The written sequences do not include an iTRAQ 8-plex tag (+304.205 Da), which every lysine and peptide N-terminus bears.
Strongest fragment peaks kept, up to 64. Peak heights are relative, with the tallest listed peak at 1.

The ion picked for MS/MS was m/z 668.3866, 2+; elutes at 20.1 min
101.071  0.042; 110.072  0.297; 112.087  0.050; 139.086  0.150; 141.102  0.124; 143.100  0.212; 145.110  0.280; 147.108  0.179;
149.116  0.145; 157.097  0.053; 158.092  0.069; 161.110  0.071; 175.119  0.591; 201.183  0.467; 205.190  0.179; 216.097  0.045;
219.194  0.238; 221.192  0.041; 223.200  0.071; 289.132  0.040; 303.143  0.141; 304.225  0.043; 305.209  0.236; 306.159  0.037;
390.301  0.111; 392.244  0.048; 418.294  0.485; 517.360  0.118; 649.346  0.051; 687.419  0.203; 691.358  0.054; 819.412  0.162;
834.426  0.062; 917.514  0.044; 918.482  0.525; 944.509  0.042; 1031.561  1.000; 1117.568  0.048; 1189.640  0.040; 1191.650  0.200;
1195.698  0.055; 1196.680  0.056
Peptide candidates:
1. IVQSNAIMR (firm)
Mass error: -4.5 ppm
Explained intensity: 35%
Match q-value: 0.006
Source protein: glutathione transferase (A0A3Q1EE70)
Residues: 197-205
Neutral mass: 1334.759 Da
Fragment ions: Q immonium (101.071) | R-NH3 immonium (112.087) | y(1)-NH3 (158.092) | y(1) (175.119) | y(2)-NH3 (289.132) | cleaved tag (305.209) | y(2) (306.159) | a(1) (390.301) | b(1) (418.294) | b(2) (517.360) | y(6) (691.358) | y(7) (819.412) | y(8) (918.482)

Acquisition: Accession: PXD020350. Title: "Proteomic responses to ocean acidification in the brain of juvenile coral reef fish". The sample under study is from Acanthochromis polyacanthus. Recorded for this sample: material: whole brain; time: juvenile, 5 weeks old; extract: protein, tryptic peptides, SCX fractionated; mixed channels: control and elevated CO2 (short-term, long-term, inter-generational) for sensitive and tolerant parental phenotypes. Digestion was done with trypsin. Instrument = Q Exactive HF.